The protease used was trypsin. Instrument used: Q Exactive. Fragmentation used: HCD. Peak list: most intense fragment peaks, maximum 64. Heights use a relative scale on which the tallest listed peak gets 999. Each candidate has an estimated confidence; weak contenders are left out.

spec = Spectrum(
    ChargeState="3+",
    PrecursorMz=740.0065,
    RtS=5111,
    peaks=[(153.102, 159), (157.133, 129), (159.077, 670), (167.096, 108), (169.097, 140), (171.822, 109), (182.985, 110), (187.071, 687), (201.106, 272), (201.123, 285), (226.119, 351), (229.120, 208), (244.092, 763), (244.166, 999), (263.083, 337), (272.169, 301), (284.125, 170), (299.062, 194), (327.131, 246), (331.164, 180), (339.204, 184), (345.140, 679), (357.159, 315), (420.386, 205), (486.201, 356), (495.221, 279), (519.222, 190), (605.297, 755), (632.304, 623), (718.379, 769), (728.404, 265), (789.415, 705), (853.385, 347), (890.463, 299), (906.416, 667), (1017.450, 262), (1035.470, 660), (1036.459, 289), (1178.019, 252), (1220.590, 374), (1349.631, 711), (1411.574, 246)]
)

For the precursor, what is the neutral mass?
The value is 2216.998 Da, the product of (m/z − 1.00728) and 3.

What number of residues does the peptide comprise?
The peptide is 22 residues long.

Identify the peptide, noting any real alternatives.
DAGTPAPMQEGN(deam)GTTAIMETPK (95%)

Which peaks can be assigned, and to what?
a2 at 159.08 | internal PA at 169.10 | b2 at 187.07 | y4-NH3++ at 229.12 | b3 at 244.09 | y2 at 244.17 | b4-H2O at 327.13 | b4 at 345.14 | internal PMQ at 357.16 | internal PMQE at 486.20 | b6-H2O at 495.22 | y5 at 605.30 | y6 at 718.38 | y7 at 789.42 | y16++ at 853.39 | y8 at 890.46 | y12 at 1220.59 | y13 at 1349.63 | b15-H2O at 1411.57

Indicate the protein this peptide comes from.
Proliferation marker protein Ki-67 (Mki67, E9PVX6), residues 1276 to 1297.